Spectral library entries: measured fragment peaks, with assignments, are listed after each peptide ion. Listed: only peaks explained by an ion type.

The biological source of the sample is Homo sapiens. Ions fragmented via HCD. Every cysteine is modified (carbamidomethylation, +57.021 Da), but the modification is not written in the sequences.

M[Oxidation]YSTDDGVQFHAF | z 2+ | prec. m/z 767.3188
m=101.07 h=13 imm. Q; m=110.07 h=70 imm. H; m=120.08 h=41 imm. F; m=136.08 h=30 imm. Y; m=219.11 h=67 y2-H2O; m=247.11 h=42 b2-CH4SO
m=283.11 h=100 a2; m=311.11 h=36 b2; m=334.14 h=15 b3-CH4SO; m=356.17 h=12 y3-H2O; m=374.18 h=38 y3; m=398.14 h=8 b3
m=413.19 h=11 internal QFH; m=521.25 h=9 y4; m=649.30 h=8 y5; m=805.40 h=10 y7; m=920.43 h=5 y8; m=1136.50 h=5 y10
m=1223.53 h=6 y11
Probability: 0.99

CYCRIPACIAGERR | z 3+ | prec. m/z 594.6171
m=112.09 h=20 imm. R-NH3; m=133.04 h=46 a1; m=136.08 h=13 imm. Y; m=141.10 h=6 internal PA-CO; m=166.11 h=100 y2^2+; m=169.10 h=6 internal PA
m=175.12 h=70 y1; m=294.66 h=9 y5^2+; m=296.11 h=53 a2; m=314.19 h=6 y2-NH3; m=320.62 h=14 b4^2+; m=324.10 h=13 b2
m=329.13 h=7 internal PAC; m=331.22 h=9 y2; m=351.21 h=9 y6^2+; m=377.16 h=9 b5^2+; m=461.21 h=6 b7^2+; m=500.26 h=16 y4-NH3
m=506.75 h=6 y9-NH3^2+; m=515.27 h=33 y9^2+; m=517.28 h=14 y4; m=541.22 h=16 b8^2+; m=571.29 h=30 y5-NH3; m=571.81 h=17 y10^2+
m=588.32 h=23 y5; m=588.61 h=10 prec-H2O^3+; m=588.94 h=30 prec-NH3^3+; m=640.23 h=19 b4; m=641.34 h=8 y11-NH3^2+; m=684.38 h=10 y6-NH3
m=701.41 h=6 y6; m=721.36 h=39 y12-NH3^2+; m=729.88 h=5 y12^2+; m=753.32 h=22 b5; m=802.89 h=12 y13-NH3^2+; m=804.37 h=8 b13^2+
m=804.87 h=13 b13^2+ M+1; m=844.41 h=8 y7-NH3; m=893.41 h=7 a7; m=921.41 h=19 b7; m=1081.44 h=18 b8; m=1423.64 h=5 a12
m=1451.63 h=14 b12
Probability: 0.99

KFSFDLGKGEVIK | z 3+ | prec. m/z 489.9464
m=120.08 h=39 imm. F; m=129.10 h=100 y1-H2O; m=130.09 h=37 y1-NH3; m=147.11 h=33 y1; m=186.12 h=14 internal GK; m=187.07 h=7 internal GE
m=201.12 h=4 internal DL-CO; m=207.11 h=33 internal FS-CO; m=217.10 h=4 internal FS-H2O; m=229.12 h=4 internal DL; m=235.11 h=19 internal FS; m=242.19 h=3 y2-H2O
m=259.14 h=7 b2-NH3; m=260.20 h=14 y2; m=263.10 h=6 internal FD; m=276.17 h=6 b2; m=286.14 h=20 internal DLG; m=299.21 h=3 internal LGK
m=328.70 h=3 y6-NH3^2+; m=337.22 h=4 y6^2+; m=350.14 h=22 internal SFD; m=359.27 h=7 y3; m=363.20 h=3 b3; m=365.73 h=6 y7^2+
m=372.19 h=4 internal GKGE; m=399.22 h=4 internal GEVI; m=414.24 h=5 internal DLGK; m=422.27 h=13 y8^2+; m=453.24 h=4 b8-H2O^2+; m=463.22 h=4 internal SFDL
m=479.79 h=4 y9^2+; m=497.20 h=7 internal FSFD; m=527.32 h=7 y5-H2O; m=545.33 h=32 y5; m=553.32 h=6 y10^2+; m=596.83 h=8 y11^2+
m=607.29 h=3 b5-H2O; m=608.27 h=10 b5-NH3; m=625.30 h=13 b5; m=670.36 h=4 y12^2+; m=673.43 h=8 y6; m=730.45 h=35 y7
m=795.41 h=5 b7; m=843.53 h=11 y8; m=958.56 h=9 y9; m=1105.63 h=4 y10
Probability: 0.99

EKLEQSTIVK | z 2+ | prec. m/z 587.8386
m=129.10 h=100 y1-H2O; m=130.09 h=25 y1-NH3; m=147.11 h=43 y1; m=240.13 h=68 b2-H2O; m=246.18 h=12 y2; m=258.15 h=9 b2
m=353.22 h=25 b3-H2O; m=371.23 h=9 b3; m=460.31 h=8 y4; m=482.26 h=7 b4-H2O; m=547.34 h=19 y5; m=578.83 h=25 prec-H2O^2+
m=658.37 h=10 y6-NH3; m=675.40 h=24 y6; m=804.45 h=46 y7; m=917.53 h=53 y8
Probability: 0.99

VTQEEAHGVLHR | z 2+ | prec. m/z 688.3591
m=110.07 h=10 imm. H; m=173.13 h=11 a2; m=175.12 h=61 y1; m=183.11 h=10 b2-H2O; m=201.12 h=13 b2; m=230.11 h=15 internal TQ
m=258.11 h=16 internal QE; m=311.17 h=25 b3-H2O; m=312.18 h=28 y2; m=341.15 h=15 internal TQE-H2O; m=359.16 h=11 internal TQE; m=359.71 h=13 y6^2+
m=425.26 h=46 y3; m=458.22 h=13 b4; m=524.27 h=10 y9^2+; m=524.33 h=10 y4; m=579.29 h=32 y10-H2O^2+; m=579.79 h=61 y10-NH3^2+
m=581.35 h=100 y5; m=587.27 h=10 b5; m=588.30 h=35 y10^2+; m=629.82 h=19 y11-H2O^2+; m=638.82 h=82 y11^2+; m=658.31 h=11 b6
m=679.35 h=44 prec-H2O^2+; m=679.85 h=57 prec-H2O^2+ M+1; m=718.41 h=91 y6; m=767.37 h=11 a7; m=789.45 h=76 y7; m=795.37 h=19 b7
m=852.39 h=20 b8; m=918.49 h=65 y8; m=923.46 h=13 a9; m=951.45 h=24 b9; m=1047.54 h=59 y9; m=1064.54 h=15 b10
m=1175.59 h=23 y10; m=1201.60 h=13 b11
Probability: 0.99

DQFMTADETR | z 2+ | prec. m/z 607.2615
m=120.08 h=19 imm. F; m=175.12 h=17 y1; m=216.10 h=5 a2; m=226.08 h=12 b2-H2O; m=227.07 h=24 b2-NH3; m=244.09 h=100 b2
m=276.17 h=24 y2; m=374.13 h=6 b3-NH3; m=391.16 h=28 b3; m=405.21 h=18 y3; m=520.23 h=15 y4; m=591.27 h=41 y5
m=692.32 h=86 y6; m=823.36 h=72 y7; m=970.43 h=99 y8
Probability: 0.99